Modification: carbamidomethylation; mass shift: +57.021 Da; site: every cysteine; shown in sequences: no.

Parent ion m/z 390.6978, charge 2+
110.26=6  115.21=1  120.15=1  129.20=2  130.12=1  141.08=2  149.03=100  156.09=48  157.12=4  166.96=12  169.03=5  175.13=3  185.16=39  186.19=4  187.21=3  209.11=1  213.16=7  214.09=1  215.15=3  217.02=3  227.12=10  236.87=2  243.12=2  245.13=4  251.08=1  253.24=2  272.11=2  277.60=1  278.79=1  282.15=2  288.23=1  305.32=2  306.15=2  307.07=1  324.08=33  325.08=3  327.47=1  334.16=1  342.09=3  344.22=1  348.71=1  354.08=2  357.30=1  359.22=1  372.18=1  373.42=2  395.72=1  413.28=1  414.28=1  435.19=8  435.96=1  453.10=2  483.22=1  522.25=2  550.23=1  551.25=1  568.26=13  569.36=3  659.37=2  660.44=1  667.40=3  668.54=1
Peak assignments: 156.09: y(1), 185.16: a(2), 324.08: y(3), 568.26: y(5), 227.12: y(2), 435.19: y(4)-H2O, 213.16: b(2), 667.40: y(6), 569.36: y(5) iso1, 306.15: y(3)-H2O, 668.54: y(6) iso1
Call: IVDEPAH
Confidence: 0.99
Modified residues: none | Calculated monoisotopic mass: 779.3814 Da | Cleavages seen: 5 of 6 | Measured neutral mass: 779.381 Da | Residues whose order the peaks leave open: D3-E4

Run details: The sample comes from Methylorubrum extorquens PA1. The proteins were cleaved with trypsin. Spectra from Orbitrap Fusion, fragmentation method HCD. Fragment tolerance: 0.5 m/z.